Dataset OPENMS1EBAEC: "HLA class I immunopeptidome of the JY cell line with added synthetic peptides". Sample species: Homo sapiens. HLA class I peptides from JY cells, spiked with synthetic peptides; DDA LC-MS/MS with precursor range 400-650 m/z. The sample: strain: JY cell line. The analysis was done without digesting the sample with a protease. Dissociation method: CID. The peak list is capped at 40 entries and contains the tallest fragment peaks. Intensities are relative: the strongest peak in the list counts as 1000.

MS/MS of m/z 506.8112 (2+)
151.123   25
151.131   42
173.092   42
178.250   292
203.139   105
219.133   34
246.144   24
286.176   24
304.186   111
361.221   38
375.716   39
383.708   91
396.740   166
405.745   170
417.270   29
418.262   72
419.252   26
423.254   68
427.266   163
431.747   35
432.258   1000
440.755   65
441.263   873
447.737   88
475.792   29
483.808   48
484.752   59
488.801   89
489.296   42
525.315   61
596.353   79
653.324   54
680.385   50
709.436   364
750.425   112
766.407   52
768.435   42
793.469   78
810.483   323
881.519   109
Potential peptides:
#1 APRTVALTAL | 0.99
Chemical formula: C45H81N13O13 | Theoretical neutral mass: 1011.6077 Da | Mass error: +0.2 ppm | Bond coverage: 5 of 9 | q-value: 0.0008 | Protein: HLA class II histocompatibility antigen, DP beta 1 chain (HLA-DPB1, P04440) | Position in protein: 9-18
Assignments: 432.258 -> b9-H2O(2+), 441.263 -> b9(2+), 709.436 -> b7, 810.483 -> b8, 405.745 -> b8(2+), 396.740 -> b8-H2O(2+), 304.186 -> y3, 881.519 -> b9, 203.139 -> y2, 596.353 -> b6, 525.315 -> b5, 173.092 -> internal TA, 417.270 -> y4, 286.176 -> y3-H2O